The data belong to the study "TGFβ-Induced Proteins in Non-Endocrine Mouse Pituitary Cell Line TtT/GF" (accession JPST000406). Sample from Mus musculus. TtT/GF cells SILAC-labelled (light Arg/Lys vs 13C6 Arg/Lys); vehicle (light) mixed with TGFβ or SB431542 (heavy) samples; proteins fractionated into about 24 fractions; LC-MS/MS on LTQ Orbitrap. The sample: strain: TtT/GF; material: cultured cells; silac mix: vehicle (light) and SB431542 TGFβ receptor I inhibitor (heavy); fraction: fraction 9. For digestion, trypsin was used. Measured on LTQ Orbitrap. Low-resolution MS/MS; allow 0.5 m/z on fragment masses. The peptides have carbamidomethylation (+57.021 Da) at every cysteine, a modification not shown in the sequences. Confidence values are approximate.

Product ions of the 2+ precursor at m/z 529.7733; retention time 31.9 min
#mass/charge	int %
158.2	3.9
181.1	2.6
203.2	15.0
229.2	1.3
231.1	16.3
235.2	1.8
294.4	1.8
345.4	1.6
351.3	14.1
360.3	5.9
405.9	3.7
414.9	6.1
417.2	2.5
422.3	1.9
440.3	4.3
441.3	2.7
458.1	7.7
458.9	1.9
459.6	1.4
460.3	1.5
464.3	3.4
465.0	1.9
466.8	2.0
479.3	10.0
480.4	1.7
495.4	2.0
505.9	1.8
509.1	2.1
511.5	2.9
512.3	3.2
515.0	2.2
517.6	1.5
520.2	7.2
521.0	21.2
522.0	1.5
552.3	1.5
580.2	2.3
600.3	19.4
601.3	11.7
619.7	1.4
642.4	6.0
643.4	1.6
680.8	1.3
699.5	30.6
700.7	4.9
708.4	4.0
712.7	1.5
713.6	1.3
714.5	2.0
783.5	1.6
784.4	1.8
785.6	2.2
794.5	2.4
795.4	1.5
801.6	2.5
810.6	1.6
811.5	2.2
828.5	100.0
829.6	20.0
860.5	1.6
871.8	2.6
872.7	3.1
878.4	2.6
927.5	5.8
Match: MVEGYQGLR(+6.02)
Certainty: 99%
Precursor error: -0.1 ppm | Intensity explained: 69% | Bond coverage: 7 of 8 | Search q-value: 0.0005 | Protein's organism: Mus musculus | Observed mass: 1057.532 Da
Peak identities:
181.1	y1
351.3	y3
479.3	y4
642.4	y5
699.5	y6
828.5	y7
414.9	y7^2
927.5	y8
464.3	y8^2
231.1	b2
360.3	b3
417.2	b4
580.2	b5
708.4	b6
878.4	b8
811.5	y7-17
203.2	a2
521.0	p-18^2
480.4	y4 M+1
643.4	y5 M+1
700.7	y6 M+1
829.6	y7 M+1